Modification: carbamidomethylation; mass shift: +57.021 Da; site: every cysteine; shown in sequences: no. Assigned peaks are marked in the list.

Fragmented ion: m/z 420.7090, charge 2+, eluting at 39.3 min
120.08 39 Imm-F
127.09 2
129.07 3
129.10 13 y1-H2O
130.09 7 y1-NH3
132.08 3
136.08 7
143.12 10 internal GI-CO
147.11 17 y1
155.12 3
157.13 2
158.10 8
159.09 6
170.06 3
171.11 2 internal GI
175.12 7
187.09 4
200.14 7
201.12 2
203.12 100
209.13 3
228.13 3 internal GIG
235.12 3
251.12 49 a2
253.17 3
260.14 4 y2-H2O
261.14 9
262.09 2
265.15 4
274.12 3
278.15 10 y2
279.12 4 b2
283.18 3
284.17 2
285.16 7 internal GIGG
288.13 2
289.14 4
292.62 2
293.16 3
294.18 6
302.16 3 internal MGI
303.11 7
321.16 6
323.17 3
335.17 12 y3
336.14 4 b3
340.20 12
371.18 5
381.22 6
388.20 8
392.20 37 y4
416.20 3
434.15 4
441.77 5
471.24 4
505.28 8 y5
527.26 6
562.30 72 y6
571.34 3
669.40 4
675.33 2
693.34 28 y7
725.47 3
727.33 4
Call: FMGIGGMK, very high
Mods: none
Molecular formula: C37H61N9O9S2
Precursor error: +0.1 ppm
Cleavages seen: 7 of 7
Protein: Adenosine deaminase 2 (ADA2, Q9NZK5)
Location: 459-466
Organism: Homo sapiens
Order not fixed by the main ion series: none

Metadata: The sample is from Homo sapiens. Sample conditions: clinical group: histologically normal; time: adult; material: monocytes; extract: basic reversed-phase peptide fractionation; method: basic reversed-phase fractionation, LTQ Orbitrap Elite; fraction: 04. The data were collected using HCD fragmentation.